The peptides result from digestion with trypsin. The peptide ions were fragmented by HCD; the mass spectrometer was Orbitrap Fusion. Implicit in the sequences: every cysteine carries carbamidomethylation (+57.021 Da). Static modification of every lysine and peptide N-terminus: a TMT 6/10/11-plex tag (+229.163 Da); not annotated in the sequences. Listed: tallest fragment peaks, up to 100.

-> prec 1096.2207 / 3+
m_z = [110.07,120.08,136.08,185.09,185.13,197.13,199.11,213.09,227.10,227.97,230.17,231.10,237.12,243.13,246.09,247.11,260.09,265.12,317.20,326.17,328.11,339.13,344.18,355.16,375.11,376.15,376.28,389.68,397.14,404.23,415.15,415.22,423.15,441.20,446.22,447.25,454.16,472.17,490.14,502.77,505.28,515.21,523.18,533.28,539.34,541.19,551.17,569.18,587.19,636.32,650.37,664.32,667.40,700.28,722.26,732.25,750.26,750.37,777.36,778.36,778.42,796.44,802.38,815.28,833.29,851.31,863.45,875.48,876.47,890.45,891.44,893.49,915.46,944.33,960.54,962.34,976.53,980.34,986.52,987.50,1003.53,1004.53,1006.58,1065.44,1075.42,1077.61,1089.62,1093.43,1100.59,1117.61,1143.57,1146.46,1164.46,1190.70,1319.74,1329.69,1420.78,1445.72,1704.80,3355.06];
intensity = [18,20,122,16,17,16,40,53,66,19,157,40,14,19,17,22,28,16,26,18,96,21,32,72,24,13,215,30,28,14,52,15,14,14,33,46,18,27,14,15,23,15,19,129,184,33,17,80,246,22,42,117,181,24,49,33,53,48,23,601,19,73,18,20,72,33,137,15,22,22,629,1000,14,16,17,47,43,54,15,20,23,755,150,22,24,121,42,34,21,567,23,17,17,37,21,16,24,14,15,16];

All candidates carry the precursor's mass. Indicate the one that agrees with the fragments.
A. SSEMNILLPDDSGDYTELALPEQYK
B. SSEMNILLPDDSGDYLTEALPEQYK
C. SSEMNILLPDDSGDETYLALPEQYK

Answer: A

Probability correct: 0.99
Fragment matches: 893.49 y5 | 1004.53 b7 | 891.44 b6 | 778.36 b5 | 1117.61 b8 | 587.19 int(PDDSGD) | 376.28 y1 | 539.34 y2 | 667.40 y3 | 230.17 whole tag | 1006.58 y6 | 863.45 a6 | 533.28 b3 | 136.08 imm. Y | 1077.61 y7 | 664.32 b4 | 328.11 int(PDD) | 796.44 y4 | 355.16 int(PEQ) | 227.10 int(PE) | 213.09 int(PD) | 415.15 int(PDDS) | 750.37 a5 | 447.25 y5 2+ | 976.53 a7 | 1089.62 a8 | 650.37 y3-NH3 | 231.10 int(TE) | 199.11 int(PE-CO) | 1190.70 y8 | 344.18 int(TEL) | 260.09 int(DSG) | 472.17 int(PDDSG) | 317.20 b1 | 1420.78 y10 | 375.11 int(DDSG) | 505.28 a3 | 876.47 y5-NH3 | 636.32 a4 | 247.11 int(YT-H2O) | 1319.74 y9 | 1100.59 b8-NH3 | 987.50 b7-NH3 | 778.42 y4-H2O | 243.13 int(EL) | 326.17 int(LPD) | 185.13 int(LA) | 246.09 int(MN) | 265.12 int(YT) | 1329.69 b10 | 185.09 int(PD-CO) | 415.22 int(TELA) | 986.52 b7-H2O | 875.48 y5-H2O | 237.12 int(YT-CO) | 404.23 b2 | 423.15 int(SGDY) | 441.20 int(LPDD)